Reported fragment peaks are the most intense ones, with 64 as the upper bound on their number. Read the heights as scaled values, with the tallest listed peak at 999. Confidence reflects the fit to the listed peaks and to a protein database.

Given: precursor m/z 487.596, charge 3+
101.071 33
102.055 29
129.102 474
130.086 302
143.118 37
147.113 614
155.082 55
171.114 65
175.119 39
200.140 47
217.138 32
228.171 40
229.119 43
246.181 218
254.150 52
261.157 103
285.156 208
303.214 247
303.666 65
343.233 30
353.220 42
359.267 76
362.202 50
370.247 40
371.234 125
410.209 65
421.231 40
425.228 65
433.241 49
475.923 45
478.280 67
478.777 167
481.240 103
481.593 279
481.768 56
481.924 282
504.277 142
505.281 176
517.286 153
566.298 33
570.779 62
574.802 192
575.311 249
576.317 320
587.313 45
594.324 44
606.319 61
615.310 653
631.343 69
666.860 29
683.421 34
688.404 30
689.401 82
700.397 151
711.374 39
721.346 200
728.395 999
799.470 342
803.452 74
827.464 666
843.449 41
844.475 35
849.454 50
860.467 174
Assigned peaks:
* 101.071 = a(1)
* 175.119 = y(1)
* 303.214 = y(2)
* 303.666 = y(5)(2+)
* 362.202 = b(7)-NH3(2+)
* 410.209 = b(4)-H2O
* 421.231 = y(11)(3+)
* 425.228 = y(7)(2+)
* 481.240 = b(5)-H2O
* 481.593 = prec-H2O(3+)
* 481.768 = y(8)(2+)
* 481.924 = prec-NH3(3+)
* 505.281 = y(4)
* 517.286 = y(9)(2+)
* 570.779 = b(11)-H2O(2+)
* 574.802 = y(10)(2+)
* 594.324 = b(6)-H2O
* 606.319 = y(5)
* 631.343 = y(11)(2+)
* 666.860 = y(12)(2+)
* 721.346 = y(6)
* 849.454 = y(7)
Candidate peptides:
#1 QALDALKDTSDKR, probability 99%
Chemical formula: C60H105N19O23
Share of listed intensity explained: 25%
Cleavages seen: 11 of 12
Protein match: Energy conserving hydrogenase B large subunit (ehbN, Q6LY40)
Organism: Methanococcus maripaludis

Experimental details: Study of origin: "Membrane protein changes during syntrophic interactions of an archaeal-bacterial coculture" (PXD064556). Species listed for the study: Nitratidesulfovibrio vulgaris str. Hildenborough and Methanococcus maripaludis S2. The sample: treatment: monoculture; material: whole cells; medium: CCMA medium, anaerobic, 37 °C; time: stationary phase. Proteins were cut into peptides with trypsin. Instrument: Orbitrap Exploris 480 (fragmentation by HCD).